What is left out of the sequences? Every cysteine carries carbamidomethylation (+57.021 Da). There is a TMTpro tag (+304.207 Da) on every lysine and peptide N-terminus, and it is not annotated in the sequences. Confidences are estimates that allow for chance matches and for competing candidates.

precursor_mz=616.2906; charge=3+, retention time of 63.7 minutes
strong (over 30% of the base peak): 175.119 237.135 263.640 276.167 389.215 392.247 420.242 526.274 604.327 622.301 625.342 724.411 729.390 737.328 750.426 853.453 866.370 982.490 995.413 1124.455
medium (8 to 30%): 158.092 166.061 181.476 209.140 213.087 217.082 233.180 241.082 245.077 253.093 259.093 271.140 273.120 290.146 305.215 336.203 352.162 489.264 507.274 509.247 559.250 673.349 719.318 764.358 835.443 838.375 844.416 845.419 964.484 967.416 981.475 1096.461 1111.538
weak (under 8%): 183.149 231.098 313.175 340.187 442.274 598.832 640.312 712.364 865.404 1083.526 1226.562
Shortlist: {"SPDCTHDNPLETR isolated at M+1": "tentative"}
Precursor neutral mass: 1845.850 Da (M+1 peak)
Identified fragments:
m/z 158.092: y1-NH3
m/z 175.119: y1
m/z 276.167: y2
m/z 305.215: intact tag
m/z 340.187: int(PLE)
m/z 392.247: b1
m/z 559.250: b7(2+)
m/z 604.327: b3
m/z 712.364: y6-NH3
m/z 729.390: y6
m/z 764.358: b4
m/z 844.416: y7
m/z 845.419: y7 M+1
m/z 865.404: b5
m/z 981.475: y8

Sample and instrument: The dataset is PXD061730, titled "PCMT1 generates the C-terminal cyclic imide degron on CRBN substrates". The study's record names Homo sapiens and Mus musculus. Experimental condition: run type: fraction series; material: hippocampus; tmt channels: wild type and Crbn knockout mice (4 each); fraction: 7. The digesting enzyme was trypsin. Mass spectrometer: Orbitrap Eclipse. Fragmentation method: HCD.